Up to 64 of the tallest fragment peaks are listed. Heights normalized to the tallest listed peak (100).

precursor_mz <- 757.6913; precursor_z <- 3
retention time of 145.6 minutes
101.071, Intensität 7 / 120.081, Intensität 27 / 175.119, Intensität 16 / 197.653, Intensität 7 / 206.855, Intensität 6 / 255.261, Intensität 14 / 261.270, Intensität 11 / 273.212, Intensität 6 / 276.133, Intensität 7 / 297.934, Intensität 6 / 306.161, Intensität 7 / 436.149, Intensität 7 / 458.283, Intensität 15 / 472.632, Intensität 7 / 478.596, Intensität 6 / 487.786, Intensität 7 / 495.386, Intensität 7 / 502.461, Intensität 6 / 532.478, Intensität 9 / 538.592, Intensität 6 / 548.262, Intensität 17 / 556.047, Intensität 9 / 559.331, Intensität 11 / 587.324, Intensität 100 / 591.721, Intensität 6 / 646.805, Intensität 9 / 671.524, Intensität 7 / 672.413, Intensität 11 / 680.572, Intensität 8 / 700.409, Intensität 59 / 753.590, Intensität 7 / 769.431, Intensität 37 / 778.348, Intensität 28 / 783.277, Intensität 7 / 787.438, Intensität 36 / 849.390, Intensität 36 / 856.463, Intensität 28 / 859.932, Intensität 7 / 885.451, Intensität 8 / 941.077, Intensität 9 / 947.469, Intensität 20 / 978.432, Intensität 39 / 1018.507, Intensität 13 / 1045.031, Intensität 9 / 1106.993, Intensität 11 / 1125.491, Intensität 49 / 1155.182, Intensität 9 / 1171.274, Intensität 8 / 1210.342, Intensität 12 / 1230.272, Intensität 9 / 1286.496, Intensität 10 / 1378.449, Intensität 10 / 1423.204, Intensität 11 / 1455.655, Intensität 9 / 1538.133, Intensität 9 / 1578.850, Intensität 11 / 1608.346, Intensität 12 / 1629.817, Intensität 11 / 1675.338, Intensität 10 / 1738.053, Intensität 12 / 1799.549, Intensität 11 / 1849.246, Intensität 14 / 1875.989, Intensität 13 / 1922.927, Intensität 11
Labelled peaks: y1 +R at 175.12; y2 +M at 306.16; y4 +QN at 548.26; y6 +TE at 778.35; y7 +A at 849.39; y8 +E at 978.43; y9 +F at 1125.49; b2 +(+229.16)-DL at 458.28; b3 +E at 587.32; b4 +L at 700.41; b5 +S at 787.44; b6 +C(+57.02) at 947.47; b7 +A at 1018.51; b5-H2O at 769.43; a3 at 559.33; a4 at 672.41; internal-QF at 276.13; Q immonium at 101.07; F immonium at 120.08
Peptide call: (+229.16)-DLELSC(+57.02)AQFEATEQNMR (99%)
Mods: a TMT 6/10/11-plex tag on the N-terminus and carbamidomethylation on C6; Elemental formula: C91[13C]4H152N25[15N]O34S2; Theoretical neutral mass: 2270.0510 Da; Precursor error: +0.5 ppm; Share of listed intensity explained: 56%; Measured neutral mass: 2270.052 Da; Residues the ladder does not order: D1-L2, T12-E13, Q14-N15

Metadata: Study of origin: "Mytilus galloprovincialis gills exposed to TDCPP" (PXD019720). The biological material was derived from Mytilus galloprovincialis. Protein cleavage by trypsin. Instrument | LTQ Orbitrap Elite.